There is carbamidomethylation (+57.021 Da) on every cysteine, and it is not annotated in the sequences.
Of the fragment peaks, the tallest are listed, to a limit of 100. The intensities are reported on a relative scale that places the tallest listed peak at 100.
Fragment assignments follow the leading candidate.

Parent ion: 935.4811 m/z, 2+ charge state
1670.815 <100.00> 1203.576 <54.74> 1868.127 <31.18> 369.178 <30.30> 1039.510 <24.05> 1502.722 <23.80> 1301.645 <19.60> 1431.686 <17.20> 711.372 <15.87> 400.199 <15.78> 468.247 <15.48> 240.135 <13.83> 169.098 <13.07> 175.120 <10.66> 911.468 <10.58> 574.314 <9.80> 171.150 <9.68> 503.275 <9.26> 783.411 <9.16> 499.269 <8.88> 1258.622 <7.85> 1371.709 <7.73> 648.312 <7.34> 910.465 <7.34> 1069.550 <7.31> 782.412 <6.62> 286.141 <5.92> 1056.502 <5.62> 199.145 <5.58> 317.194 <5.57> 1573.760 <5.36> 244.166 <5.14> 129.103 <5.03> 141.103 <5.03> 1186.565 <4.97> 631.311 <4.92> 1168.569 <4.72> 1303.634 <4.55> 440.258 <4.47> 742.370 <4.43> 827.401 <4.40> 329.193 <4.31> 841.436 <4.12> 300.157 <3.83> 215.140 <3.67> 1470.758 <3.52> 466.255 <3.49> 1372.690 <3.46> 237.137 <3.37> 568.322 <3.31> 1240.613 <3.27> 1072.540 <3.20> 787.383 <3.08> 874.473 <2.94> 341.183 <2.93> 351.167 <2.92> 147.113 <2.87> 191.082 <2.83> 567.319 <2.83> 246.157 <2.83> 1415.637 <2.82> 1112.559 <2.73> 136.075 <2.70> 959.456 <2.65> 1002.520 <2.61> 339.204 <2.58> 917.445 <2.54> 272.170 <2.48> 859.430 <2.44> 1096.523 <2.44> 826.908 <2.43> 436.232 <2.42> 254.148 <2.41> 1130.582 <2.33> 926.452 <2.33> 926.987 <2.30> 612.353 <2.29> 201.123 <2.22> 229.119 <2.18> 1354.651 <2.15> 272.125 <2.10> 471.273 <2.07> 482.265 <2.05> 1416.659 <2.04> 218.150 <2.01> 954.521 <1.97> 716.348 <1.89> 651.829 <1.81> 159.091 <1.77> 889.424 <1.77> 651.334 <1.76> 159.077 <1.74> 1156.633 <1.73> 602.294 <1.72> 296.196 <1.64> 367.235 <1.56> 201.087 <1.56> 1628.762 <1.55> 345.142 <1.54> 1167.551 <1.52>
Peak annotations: b3 400.199 | b4 499.269 | y13 1258.622 | y14 1371.709 | y2 244.166 | y1-H2O 129.103 | y8-H2O 841.436 | y15 1470.758 | y13-H2O 1240.613 | y11 1072.540 | y1 147.113 | immonium Y 136.075 | y8 859.430 | b5 612.353 | y14-NH3 1354.651 | a4 471.273 | immonium W 159.091
What it could be:
* YVHVIADGGVGWSGDLPK | strong
PTMs: none
Chemical formula: C86H128N22O25
Calculated monoisotopic mass: 1868.9421 Da
Explained intensity: 11%
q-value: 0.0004
Source protein: Oxidoreductase (SRIMR7_22680, A0ABY3Z624)
Residues: 256-273
Organism: Streptomyces rimosus
Observed mass: 1868.948 Da
Order not fixed by the main ion series: Y1-H3, A6-D7, G8-V10, G11-L16

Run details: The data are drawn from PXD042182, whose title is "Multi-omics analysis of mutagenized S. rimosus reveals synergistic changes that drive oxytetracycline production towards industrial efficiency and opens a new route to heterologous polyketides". organism=Streptomyces rimosus subsp. rimosus. Recorded for this sample: material: cells. Enzymatic digestion was performed using trypsin. Mass spectrometer used: Q Exactive HF. Fragments with a clear isotope pattern were recalculated as singly charged ions.